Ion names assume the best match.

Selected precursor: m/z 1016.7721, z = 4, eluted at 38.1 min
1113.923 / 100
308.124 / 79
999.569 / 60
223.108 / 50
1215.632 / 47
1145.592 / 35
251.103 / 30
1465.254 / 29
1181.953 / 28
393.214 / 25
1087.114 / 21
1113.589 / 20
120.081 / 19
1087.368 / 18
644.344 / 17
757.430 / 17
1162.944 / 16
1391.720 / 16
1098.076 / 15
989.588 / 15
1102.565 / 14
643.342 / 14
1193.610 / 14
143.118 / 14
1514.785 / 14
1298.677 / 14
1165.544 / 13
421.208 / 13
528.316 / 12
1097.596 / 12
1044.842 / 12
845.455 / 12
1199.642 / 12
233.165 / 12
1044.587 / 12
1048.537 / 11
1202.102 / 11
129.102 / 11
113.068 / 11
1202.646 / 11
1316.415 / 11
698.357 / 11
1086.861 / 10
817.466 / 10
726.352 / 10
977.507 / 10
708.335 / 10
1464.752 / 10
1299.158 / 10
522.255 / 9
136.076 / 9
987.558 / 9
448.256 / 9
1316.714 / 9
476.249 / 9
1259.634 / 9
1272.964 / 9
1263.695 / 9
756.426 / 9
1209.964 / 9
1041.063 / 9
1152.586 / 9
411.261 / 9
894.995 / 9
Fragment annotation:
120.08 → immonium F
129.10 → y1-18
136.08 → immonium Y
223.11 → a2
251.10 → b2
308.12 → b3
393.21 → a4
411.26 → internal PTLV
421.21 → b4
522.26 → b5
708.34 → b7-18
726.35 → b7
977.51 → y8
1048.54 → y9
1113.59 → y31^3
1145.59 → y10
1259.63 → y11
1464.75 → y27^2
1465.25 → y27^2 M+1
Call: SYGITGFPTLVFADAQGRPVHTVVGYANPAQVMQDTKK (prob. 90%)
Formula: C183H283N49O54S | Calculated monoisotopic mass: 4063.0626 Da | Mass error: -0.8 ppm | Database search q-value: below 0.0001 | Protein's organism: Akkermansia muciniphila | Measured neutral mass: 4063.059 Da

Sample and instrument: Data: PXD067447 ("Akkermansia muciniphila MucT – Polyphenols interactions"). The sample was sourced from Akkermansia muciniphila ATCC BAA-835. Conditions of this sample: strain: MucT (ATCC BAA-835); material: cells; medium: basal medium; treatment: vehicle control; time: 21 h. Protease used: trypsin. Fragmentation: HCD; instrument: Orbitrap Exploris 480.